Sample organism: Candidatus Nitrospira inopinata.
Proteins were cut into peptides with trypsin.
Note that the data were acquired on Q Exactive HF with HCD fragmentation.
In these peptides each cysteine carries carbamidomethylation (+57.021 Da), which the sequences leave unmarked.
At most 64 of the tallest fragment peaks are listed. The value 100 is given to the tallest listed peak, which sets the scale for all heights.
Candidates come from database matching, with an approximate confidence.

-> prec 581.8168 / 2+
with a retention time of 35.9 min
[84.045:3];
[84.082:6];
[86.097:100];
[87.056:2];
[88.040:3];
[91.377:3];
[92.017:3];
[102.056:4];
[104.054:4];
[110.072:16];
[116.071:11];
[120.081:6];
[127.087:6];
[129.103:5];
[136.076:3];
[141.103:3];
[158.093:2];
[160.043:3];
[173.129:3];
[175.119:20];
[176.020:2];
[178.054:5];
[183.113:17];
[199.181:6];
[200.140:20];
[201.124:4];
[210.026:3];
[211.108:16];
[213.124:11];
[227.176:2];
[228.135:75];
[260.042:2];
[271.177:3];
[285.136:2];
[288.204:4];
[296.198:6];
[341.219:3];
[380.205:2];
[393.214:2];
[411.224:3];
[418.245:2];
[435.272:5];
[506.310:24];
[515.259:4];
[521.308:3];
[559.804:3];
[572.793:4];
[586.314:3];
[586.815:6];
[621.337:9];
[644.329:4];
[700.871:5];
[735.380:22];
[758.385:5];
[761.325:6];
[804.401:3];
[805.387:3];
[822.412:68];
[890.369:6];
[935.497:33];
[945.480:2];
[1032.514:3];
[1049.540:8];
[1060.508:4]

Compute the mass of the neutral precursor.
1161.619 Da [(m/z − 1.00728) × 2].

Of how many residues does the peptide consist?
10 residues long.

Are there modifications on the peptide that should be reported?
No, there is none to report.

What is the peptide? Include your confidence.
LNISNDAFIR
Reliability: 99%
Runners-up: none found

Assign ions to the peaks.
86.10: L/I immonium; 87.06: N immonium; 88.04: D immonium; 120.08: F immonium; 158.09: y1-NH3; 173.13: int(IS-CO); 175.12: y1; 183.11: int(IS-H2O); 200.14: a2; 201.12: int(IS); 211.11: b2-NH3; 228.14: b2; 271.18: y2-NH3; 288.20: y2; 341.22: b3; 411.22: b4-NH3; 418.25: y3-NH3; 435.27: y3; 506.31: y4; 621.34: y5; 735.38: y6; 804.40: y7-H2O; 805.39: y7-NH3; 822.41: y7; 935.50: y8; 1032.51: y9-NH3; 1049.54: y9

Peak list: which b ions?
b2 and b3.

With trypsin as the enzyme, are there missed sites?
Count: 0.

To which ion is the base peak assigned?
The ion at m/z 86.097 is L/I immonium, corresponding to the immonium ion of leucine or isoleucine.

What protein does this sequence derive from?
Methionine--tRNA ligase (metG, A0A0S4KXQ8), residues 87 to 96.